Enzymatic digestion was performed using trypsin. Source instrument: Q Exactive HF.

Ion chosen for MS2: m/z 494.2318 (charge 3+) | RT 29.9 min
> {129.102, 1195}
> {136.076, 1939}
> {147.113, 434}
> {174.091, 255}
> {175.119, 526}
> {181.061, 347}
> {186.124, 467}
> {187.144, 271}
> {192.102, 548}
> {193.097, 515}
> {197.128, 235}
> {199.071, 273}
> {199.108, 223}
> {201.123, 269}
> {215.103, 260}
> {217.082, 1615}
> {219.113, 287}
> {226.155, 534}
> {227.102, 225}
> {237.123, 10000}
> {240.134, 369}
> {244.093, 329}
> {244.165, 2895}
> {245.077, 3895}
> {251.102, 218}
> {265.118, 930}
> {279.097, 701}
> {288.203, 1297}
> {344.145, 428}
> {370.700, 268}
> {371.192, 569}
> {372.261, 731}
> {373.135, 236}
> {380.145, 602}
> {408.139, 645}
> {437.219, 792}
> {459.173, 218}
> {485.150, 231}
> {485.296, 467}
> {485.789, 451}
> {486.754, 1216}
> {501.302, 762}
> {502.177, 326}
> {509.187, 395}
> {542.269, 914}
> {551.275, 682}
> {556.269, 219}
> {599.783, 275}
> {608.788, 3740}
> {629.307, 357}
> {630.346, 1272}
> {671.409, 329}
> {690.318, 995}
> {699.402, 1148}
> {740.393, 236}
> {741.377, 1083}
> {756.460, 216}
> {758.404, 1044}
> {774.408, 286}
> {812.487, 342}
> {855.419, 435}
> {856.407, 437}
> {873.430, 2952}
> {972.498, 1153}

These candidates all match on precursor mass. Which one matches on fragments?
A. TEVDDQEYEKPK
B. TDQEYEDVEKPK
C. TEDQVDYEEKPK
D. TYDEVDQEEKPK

D, peptide TYDEVDQEEKPK.

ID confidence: 0.99
Fragment ions: 129.102 is y1-H2O, 136.076 is Imm-Y, 147.113 is y1, 215.103 is VD internal, 217.082 is DE-CO internal, 226.155 is y2-H2O, 237.123 is a2, 244.093 is DQ internal, 244.165 is y2, 245.077 is DE internal, 251.102 is YD-CO internal, 265.118 is b2, 279.097 is YD internal, 344.145 is DEV internal, 370.700 is y6-H2O 2+, 371.192 is y6-NH3 2+, 372.261 is y3, 373.135 is DQE internal, 380.145 is b3, 408.139 is YDE internal, 437.219 is y7 2+, 459.173 is DEVD internal, 486.754 is y8 2+, 501.302 is y4, 502.177 is DQEE internal, 509.187 is b4, 542.269 is y9-H2O 2+, 551.275 is y9 2+, 599.783 is y10-H2O 2+, 608.788 is y10 2+, 630.346 is y5, 690.318 is y11 2+, 740.393 is y6-H2O, 741.377 is y6-NH3, 758.404 is y6, 855.419 is y7-H2O, 856.407 is y7-NH3, 873.430 is y7, 972.498 is y8